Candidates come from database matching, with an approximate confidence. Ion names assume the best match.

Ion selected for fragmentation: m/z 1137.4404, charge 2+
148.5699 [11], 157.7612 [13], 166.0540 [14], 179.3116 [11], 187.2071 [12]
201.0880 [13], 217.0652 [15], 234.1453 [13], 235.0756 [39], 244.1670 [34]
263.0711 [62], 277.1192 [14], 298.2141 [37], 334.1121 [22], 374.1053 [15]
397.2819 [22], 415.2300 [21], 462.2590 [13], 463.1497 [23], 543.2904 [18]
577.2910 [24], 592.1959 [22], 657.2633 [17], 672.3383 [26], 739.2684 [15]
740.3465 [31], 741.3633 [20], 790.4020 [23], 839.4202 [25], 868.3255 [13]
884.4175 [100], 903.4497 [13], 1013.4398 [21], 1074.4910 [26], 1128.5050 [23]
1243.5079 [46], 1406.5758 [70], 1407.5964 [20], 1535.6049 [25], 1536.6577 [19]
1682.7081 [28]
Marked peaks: 244.17 is y2 +PK; 415.23 is y4 +GN; 543.29 is y5 +Q; 672.34 is y6 +E; 884.42 is y8 +PD; 1013.44 is y9 +E; 1128.51 is y10 +D; 1243.51 is y11 +D; 1406.58 is y12 +Y; 1535.60 is y13 +E; 1682.71 is y14 +F; 263.07 is b2 +N(+0.98)M(+15.99); 334.11 is b3 +A; 463.15 is b4 +E; 592.20 is b5 +E; 739.27 is b6 +F; 235.08 is a2; 201.09 is internal AE; 277.12 is internal EF
Interpretation: N(+0.98)M(+15.99)AEEFEYDDEPDEQGNPK (99%)
Chemical formula: C94H132N22O42S | Calculated mass: 2272.8590 Da | Mass error: +3.2 ppm | Share of listed intensity explained: 60% | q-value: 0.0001

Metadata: Sample origin: Saccharomyces cerevisiae. The sample: material: mitochondria; genotype: fmp40 deletion; method: Orbitrap Exploris 480, DDA positive mode. Cleavage enzyme: trypsin. For these spectra the fragmentation method was HCD.